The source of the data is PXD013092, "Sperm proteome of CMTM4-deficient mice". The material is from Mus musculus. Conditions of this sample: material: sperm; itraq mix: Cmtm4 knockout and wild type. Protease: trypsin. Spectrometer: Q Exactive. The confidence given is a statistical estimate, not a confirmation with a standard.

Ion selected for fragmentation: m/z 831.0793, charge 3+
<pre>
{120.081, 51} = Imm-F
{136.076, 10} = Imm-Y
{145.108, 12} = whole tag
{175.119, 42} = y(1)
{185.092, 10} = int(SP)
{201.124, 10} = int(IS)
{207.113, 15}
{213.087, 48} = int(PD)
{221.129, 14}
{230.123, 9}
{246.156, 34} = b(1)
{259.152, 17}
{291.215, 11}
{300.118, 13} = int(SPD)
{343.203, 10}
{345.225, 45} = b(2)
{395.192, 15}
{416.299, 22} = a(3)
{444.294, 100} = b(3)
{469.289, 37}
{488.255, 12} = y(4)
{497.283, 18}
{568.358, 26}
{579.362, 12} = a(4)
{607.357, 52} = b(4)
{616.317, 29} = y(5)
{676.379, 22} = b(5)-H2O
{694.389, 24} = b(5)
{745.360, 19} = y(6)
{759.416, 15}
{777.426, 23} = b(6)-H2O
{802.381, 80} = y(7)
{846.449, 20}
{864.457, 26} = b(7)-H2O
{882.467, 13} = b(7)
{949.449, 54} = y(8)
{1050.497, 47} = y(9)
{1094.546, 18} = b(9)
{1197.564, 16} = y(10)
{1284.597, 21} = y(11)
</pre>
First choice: (+144.10)-TVVYSTSPDISFTFGEQNQAR
Confidence in the match: 0.99
Close rivals: n/a
Modified residues: an iTRAQ 4-plex tag on the N-terminus | Molecular formula: C107[13C]3H167N28[15N]O37 | Monoisotopic mass: 2490.2149 Da | Intensity explained: 81% | Cleavages seen: 16 of 20 | Protein match: Ecto-ADP-ribosyltransferase 3 (Art3, Q8R2G4) | Species: Mus musculus | Order not fixed by the main ion series: T6-S7, P8-D9, N18-A20